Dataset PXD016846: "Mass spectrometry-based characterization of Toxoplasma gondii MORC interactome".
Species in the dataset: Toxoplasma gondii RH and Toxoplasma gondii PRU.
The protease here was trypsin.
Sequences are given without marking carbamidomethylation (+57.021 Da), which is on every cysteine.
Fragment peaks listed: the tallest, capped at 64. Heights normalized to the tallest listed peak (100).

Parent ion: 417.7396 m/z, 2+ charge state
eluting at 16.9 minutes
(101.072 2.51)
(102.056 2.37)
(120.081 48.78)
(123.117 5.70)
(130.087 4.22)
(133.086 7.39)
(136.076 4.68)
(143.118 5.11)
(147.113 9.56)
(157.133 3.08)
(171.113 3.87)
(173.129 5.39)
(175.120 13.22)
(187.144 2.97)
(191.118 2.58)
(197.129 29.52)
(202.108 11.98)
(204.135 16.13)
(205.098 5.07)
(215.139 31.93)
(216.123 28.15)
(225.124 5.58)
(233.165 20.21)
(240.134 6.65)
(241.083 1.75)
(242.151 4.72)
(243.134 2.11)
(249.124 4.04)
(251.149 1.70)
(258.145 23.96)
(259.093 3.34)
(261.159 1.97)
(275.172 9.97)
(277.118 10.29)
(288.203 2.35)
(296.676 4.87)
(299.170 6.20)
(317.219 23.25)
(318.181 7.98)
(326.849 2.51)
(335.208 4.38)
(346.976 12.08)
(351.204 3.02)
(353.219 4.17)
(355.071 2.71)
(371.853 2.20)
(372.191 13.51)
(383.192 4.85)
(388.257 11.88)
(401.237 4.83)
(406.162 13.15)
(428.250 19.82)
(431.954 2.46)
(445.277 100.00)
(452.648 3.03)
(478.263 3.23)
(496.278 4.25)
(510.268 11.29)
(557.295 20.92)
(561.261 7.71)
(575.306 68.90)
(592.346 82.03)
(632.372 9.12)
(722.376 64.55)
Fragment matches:
ion	m/z
y1	147.11
y2	275.17
y3	388.26
y4	445.28
y5	592.35
y5(2+)	296.68
y6(2+)	353.22
b2	243.13
y1-NH3	130.09
y2-NH3	258.15
y4-NH3	428.25
b2-H2O	225.12
b3-H2O	372.19
a1	102.06
a2	215.14
internal-GL-CO	143.12
internal-GL	171.11
internal-FG	205.10
internal-IF-CO	233.17
internal-LQ	242.15
internal-IF	261.16
internal-GLQ	299.17
internal-IFG	318.18
imm Q	101.07
imm F	120.08
Assignment: EIFGLQK
Probability: 0.99
Could also be: -
Mods: none; Mass error: -0.1 ppm; Share of listed intensity explained: 50%; Backbone bonds with an ion: 6 of 6; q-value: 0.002; Protein match: Uncharacterized protein (BN1205_062960, V4ZEN8); Species: Toxoplasma gondii